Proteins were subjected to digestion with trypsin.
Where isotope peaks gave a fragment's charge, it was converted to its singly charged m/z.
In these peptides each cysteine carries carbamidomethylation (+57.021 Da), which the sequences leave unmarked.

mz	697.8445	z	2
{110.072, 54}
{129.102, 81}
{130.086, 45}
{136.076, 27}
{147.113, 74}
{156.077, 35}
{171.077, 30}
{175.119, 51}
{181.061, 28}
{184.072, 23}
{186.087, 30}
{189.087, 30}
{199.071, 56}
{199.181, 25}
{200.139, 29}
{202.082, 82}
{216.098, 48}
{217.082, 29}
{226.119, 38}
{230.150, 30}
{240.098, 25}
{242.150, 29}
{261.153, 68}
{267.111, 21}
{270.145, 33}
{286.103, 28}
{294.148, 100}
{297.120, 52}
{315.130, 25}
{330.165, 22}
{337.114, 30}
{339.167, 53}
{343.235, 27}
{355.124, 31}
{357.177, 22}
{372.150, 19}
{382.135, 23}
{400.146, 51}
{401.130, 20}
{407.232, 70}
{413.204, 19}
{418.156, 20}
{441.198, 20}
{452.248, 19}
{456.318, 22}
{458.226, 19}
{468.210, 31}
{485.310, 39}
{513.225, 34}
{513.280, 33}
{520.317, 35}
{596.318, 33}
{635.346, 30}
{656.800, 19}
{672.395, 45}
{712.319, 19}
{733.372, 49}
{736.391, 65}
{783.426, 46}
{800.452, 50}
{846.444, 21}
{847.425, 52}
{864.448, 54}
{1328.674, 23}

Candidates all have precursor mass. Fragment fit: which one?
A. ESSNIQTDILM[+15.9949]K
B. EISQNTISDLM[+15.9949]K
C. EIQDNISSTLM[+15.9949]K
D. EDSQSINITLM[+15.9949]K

A fits best. Count the b and y ions that match: 9 for A, 5 for B, 3 for C and 3 for D.

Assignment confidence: high
Annotated peaks: [(294.148, "y2"), (129.102, "y1-H2O"), (147.113, "y1"), (407.232, "y3"), (736.391, "y6"), (199.071, "b2-H2O"), (864.448, "y7"), (847.425, "y7-NH3"), (400.146, "b4-H2O"), (800.452, "y7-CH4SO"), (130.086, "y1-NH3"), (672.395, "y6-CH4SO"), (520.317, "y4"), (513.225, "b5-H2O"), (635.346, "y5"), (230.150, "y2-CH4SO"), (189.087, "a2"), (217.082, "b2"), (286.103, "b3-H2O"), (343.235, "y3-CH4SO"), (330.165, "int. TDI"), (456.318, "y4-CH4SO"), (846.444, "y7-H2O"), (401.130, "b4-NH3"), (418.156, "b4"), (458.226, "int. IQTD")]